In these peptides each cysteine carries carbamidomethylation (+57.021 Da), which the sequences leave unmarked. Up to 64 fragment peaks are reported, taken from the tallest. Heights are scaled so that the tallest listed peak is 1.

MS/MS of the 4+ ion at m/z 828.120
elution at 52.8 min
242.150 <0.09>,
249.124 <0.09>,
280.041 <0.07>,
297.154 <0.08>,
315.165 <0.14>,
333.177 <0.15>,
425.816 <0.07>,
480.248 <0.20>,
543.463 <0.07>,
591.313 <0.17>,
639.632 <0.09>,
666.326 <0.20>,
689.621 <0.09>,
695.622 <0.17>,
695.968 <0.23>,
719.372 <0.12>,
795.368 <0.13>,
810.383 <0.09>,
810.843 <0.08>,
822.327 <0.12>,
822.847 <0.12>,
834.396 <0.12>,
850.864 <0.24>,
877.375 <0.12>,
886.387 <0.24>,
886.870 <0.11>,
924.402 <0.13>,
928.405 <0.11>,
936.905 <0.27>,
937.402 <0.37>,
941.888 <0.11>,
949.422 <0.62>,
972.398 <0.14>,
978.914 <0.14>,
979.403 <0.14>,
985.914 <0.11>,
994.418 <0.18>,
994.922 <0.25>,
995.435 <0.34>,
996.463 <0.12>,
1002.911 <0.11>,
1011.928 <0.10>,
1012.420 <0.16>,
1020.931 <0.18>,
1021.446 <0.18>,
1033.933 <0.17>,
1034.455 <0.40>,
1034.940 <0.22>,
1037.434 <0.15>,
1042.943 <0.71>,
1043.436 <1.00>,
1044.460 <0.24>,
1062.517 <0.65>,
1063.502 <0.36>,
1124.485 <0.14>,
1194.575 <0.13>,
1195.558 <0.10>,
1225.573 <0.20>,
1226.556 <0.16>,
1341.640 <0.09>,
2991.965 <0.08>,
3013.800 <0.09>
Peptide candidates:
1. KSDLFQDDLYPDTAGPEAALEAEEWFEGK, carrying a potassium ion in place of a proton (+37.956 Da) at an undetermined site (0.90)
Neutral mass: 3308.451 Da
Annotated peaks:
y3-18: 315.165
y3: 333.177
y4: 480.248
b5: 591.313
y5: 666.326
b6: 719.372
y6: 795.368
b7: 834.396
y15^2: 850.864
y16-18^2: 877.375
y16^2: 886.387
y7: 924.402
y17-17^2: 928.405
y17^2: 936.905
y17^2 iso1: 937.402
b8: 949.422
y18-17^2: 985.914
y18^2: 994.418
y18^2 iso1: 994.922
y8: 995.435
y19-18^2: 1033.933
y19^2: 1042.943
y19^2 iso1: 1043.436
b9: 1062.517
y9: 1124.485
b10: 1225.573

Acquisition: The sample material stems from Homo sapiens. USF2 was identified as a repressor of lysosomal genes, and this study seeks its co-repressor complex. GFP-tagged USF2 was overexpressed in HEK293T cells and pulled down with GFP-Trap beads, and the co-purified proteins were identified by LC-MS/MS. The sample: strain: HEK293T; material: cells; genotype: overexpression of GFP-USF2; treatment: GFP-Trap pull-down (bait GFP-USF2); extract: GFP-Trap eluate. The peptides result from digestion with trypsin. The instrument in this experiment was Orbitrap Exploris 240; ions were fragmented by HCD.